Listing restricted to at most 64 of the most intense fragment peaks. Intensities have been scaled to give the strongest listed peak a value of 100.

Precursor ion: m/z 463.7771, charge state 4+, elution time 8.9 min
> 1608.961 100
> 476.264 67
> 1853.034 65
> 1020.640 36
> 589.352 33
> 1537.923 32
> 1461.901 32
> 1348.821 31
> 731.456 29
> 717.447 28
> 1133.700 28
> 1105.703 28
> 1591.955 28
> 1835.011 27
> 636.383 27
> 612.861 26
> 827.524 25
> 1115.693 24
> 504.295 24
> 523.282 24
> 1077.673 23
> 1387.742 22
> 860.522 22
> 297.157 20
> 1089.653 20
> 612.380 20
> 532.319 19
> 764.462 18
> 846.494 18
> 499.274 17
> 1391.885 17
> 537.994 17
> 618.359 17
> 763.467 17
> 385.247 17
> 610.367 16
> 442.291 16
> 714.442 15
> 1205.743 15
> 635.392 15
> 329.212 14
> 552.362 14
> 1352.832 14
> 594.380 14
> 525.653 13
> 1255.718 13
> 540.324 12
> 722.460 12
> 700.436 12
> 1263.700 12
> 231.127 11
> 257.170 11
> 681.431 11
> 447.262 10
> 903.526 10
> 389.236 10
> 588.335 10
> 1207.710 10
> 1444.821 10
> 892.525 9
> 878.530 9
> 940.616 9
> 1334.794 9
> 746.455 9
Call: DKAGKKHLKEKISKLE
Confidence: 99%
Modifications: none; Calculated mass: 1851.0942 Da; Precursor mass error: -8.0 ppm; Bonds covered: 11 of 15; Neutral mass: 1851.079 Da
Ions assigned:
> 1608.961 100 y14
> 476.264 67 y4
> 1853.034 65 ?
> 1020.640 36 ?
> 589.352 33 y5
> 1537.923 32 y13
> 1461.901 32 ?
> 1348.821 31 ?
> 731.456 29 ?
> 717.447 28 y6
> 1133.700 28 ?
> 1105.703 28 ?
> 1591.955 28 b14
> 1835.011 27 ?
> 636.383 27 ?
> 612.861 26 y10(2+)
> 827.524 25 ?
> 1115.693 24 ?
> 504.295 24 ?
> 523.282 24 ?
> 1077.673 23 ?
> 1387.742 22 ?
> 860.522 22 b8-H2O
> 297.157 20 b3-H2O
> 1089.653 20 ?
> 612.380 20 ?
> 532.319 19 ?
> 764.462 18 ?
> 846.494 18 y7
> 499.274 17 ?
> 1391.885 17 ?
> 537.994 17 ?
> 618.359 17 ?
> 763.467 17 ?
> 385.247 17 int KAGK
> 610.367 16 b6-H2O
> 442.291 16 ?
> 714.442 15 ?
> 1205.743 15 ?
> 635.392 15 ?
> 329.212 14 int KIS
> 552.362 14 ?
> 1352.832 14 y11
> 594.380 14 ?
> 525.653 13 ?
> 1255.718 13 ?
> 540.324 12 ?
> 722.460 12 ?
> 700.436 12 y6-NH3
> 1263.700 12 b11
> 231.127 11 ?
> 257.170 11 ?
> 681.431 11 ?
> 447.262 10 ?
> 903.526 10 ?
> 389.236 10 y3
> 588.335 10 ?
> 1207.710 10 y10-NH3
> 1444.821 10 ?
> 892.525 9 ?
> 878.530 9 b8
> 940.616 9 ?
> 1334.794 9 y11-H2O
> 746.455 9 ?

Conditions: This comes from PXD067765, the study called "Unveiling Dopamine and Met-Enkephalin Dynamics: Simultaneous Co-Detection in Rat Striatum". Species of origin: Rattus norvegicus. Conditions of this sample: material: striatal slice releasate; extract: C18 microbead capture. The spectra come from peptides that were not subjected to protease digestion. Instrument: timsTOF Pro 2.